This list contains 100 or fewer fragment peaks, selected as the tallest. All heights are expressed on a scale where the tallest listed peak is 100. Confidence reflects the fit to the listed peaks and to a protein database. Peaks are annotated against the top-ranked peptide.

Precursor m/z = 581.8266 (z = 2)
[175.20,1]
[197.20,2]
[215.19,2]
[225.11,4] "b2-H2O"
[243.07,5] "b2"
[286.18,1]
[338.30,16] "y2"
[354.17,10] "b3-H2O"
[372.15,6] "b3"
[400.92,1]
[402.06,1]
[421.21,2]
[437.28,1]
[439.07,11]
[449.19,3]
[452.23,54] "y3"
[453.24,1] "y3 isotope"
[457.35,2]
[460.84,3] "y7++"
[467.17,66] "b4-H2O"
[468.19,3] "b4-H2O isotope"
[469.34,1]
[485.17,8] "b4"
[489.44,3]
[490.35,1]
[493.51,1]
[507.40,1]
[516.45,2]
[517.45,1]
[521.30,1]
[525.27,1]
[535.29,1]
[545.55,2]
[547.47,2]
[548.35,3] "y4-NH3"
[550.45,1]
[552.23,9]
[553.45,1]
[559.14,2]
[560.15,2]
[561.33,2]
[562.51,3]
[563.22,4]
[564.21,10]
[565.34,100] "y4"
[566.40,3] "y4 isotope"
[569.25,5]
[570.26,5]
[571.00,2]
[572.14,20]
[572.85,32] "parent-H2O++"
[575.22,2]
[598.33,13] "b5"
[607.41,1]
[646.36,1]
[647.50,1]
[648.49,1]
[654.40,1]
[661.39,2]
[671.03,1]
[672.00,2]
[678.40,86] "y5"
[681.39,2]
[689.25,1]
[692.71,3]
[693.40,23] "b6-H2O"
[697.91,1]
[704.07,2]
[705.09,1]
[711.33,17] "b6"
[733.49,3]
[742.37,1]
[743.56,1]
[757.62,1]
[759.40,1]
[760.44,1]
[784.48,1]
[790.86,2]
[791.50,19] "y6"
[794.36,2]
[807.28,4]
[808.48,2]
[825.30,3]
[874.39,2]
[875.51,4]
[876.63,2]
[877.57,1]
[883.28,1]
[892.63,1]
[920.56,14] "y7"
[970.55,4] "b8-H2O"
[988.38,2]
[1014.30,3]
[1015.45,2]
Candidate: ELEIILNYR
Certainty: 0.99
Modifications: none; Mass error: -0.6 ppm; Share of listed intensity explained: 73%; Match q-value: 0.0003; Observed mass: 1161.639 Da

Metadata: Species in the dataset: Mus musculus and Rattus norvegicus. Sample details: material: brain plasma membrane-enriched fraction; extract: solubilised in ComplexioLyte CL-91. The peptides come from proteins digested with trypsin. Low-resolution MS/MS; allow 0.5 m/z on fragment masses.